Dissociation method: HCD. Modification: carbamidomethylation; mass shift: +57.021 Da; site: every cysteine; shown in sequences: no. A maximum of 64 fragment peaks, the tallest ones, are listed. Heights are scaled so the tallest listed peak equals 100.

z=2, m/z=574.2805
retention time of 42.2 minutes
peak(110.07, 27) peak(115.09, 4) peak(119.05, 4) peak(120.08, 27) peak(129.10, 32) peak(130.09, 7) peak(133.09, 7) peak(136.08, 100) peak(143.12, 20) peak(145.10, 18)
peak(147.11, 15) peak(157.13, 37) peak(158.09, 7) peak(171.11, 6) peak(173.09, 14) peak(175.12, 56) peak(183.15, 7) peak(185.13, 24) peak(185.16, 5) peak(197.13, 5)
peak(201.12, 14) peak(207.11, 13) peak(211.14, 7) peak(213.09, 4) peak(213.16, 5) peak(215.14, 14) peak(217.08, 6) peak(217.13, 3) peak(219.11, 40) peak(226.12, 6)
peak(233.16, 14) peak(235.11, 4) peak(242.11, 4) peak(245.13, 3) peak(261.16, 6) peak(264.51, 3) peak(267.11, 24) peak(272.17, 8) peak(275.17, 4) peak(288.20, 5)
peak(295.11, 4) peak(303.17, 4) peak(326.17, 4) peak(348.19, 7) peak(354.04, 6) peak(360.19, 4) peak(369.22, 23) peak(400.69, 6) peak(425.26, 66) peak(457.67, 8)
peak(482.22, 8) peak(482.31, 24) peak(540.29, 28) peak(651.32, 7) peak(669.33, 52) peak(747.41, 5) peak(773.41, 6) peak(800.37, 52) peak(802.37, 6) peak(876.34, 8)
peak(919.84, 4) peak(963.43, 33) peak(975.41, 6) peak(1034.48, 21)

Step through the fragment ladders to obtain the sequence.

Precursor m/z 574.2805 at 2+ works out to 1146.546 Da neutral mass.

y series, reading in from the C-terminus, initial value water plus a proton (19.018):
y1 175.12: +156.10 = R
y2 288.20: +113.08 = L/I
y3 425.26: +137.06 = H
y4 540.29: +115.03 = D
y5 669.33: +129.04 = E
y6 800.37: +131.04 = M
y7 963.43: +163.06 = Y
y8 1034.48: +71.05 = A
Between the last y ion and the whole peptide (MH+): 113.07 = L/I

b ions in order from the N-terminus, measured from a proton (1.007):
b2 185.13: +184.12 = possibly A + L/I (order not shown)
b3 348.19: +163.06 = Y

The assignment is LAYMEDHLR, and calculation gives its mass as 1146.549 Da. These steps cannot tell L from I.

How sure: 99%
Ion assignments: immonium H at 110.07 | immonium Y at 136.08 | a(2) at 157.13 | y(1)-NH3 at 158.09 | y(1) at 175.12 | b(2) at 185.13 | internal-AY-CO at 207.11 | internal-AY at 235.11 | internal-YM-CO at 267.11 | y(2) at 288.20 | internal-YM at 295.11 | y(5)-H2O 2+ at 326.17 | b(3) at 348.19 | y(6) 2+ at 400.69 | y(3) at 425.26 | y(7) 2+ at 482.22 | y(4) at 540.29 | y(5)-H2O at 651.32 | y(5) at 669.33 | y(6) at 800.37 | y(7) at 963.43 | y(8) at 1034.48